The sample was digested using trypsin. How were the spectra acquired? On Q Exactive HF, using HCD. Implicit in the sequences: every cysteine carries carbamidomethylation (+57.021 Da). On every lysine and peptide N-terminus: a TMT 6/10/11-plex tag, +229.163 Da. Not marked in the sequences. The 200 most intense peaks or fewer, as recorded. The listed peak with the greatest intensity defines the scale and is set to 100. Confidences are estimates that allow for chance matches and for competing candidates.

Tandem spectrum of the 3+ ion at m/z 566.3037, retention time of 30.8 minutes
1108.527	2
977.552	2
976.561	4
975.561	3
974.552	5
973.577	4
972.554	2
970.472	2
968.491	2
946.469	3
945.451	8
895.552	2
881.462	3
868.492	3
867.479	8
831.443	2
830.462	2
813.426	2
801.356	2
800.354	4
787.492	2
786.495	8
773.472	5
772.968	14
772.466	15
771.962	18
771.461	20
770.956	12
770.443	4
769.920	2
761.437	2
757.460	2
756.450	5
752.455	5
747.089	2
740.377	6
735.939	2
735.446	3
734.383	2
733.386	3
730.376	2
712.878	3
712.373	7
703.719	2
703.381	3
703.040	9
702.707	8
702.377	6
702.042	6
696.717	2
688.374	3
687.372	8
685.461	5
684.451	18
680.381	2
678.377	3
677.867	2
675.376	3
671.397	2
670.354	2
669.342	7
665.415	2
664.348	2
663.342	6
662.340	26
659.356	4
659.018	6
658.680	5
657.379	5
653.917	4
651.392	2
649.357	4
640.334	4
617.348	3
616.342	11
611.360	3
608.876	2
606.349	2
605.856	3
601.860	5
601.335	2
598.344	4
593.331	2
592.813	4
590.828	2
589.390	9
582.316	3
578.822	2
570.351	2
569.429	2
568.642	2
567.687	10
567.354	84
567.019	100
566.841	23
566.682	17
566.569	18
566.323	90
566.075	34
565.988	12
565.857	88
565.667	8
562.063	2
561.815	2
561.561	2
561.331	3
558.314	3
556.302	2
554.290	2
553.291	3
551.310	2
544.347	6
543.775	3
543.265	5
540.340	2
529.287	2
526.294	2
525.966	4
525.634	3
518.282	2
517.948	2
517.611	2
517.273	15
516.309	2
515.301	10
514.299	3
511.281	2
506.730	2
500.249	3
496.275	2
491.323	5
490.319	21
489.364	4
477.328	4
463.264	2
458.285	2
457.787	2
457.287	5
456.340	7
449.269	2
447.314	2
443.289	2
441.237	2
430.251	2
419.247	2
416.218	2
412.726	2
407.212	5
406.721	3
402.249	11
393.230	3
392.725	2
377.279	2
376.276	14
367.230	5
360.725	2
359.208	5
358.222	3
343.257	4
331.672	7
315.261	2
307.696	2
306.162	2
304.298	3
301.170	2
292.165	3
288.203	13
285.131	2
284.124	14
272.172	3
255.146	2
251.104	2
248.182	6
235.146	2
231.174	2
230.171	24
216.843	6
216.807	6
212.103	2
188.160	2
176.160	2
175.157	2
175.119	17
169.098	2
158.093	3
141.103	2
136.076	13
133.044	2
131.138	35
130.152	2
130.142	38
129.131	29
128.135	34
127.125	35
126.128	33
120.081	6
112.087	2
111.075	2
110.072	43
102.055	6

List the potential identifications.
#1 EVGM(ox)PADYVNK (near certain, 99%)

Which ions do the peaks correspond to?
376.276 y1
490.319 y2
589.390 y3
752.455 y4
867.479 y5
359.208 b1
458.285 b2
515.301 b3
662.340 b4
945.451 b7
1108.527 b8
598.344 b4-CH4SO
881.462 b7-CH4SO
102.055 imm E
136.076 imm Y
230.171 whole tag
126.128 reporter
127.125 reporter
128.135 reporter
129.131 reporter
130.142 reporter
131.138 reporter
231.174 whole tag M+1
377.279 y1 M+1
491.323 y2 M+1
516.309 b3 M+1
663.342 b4 M+1
664.348 b4 M+2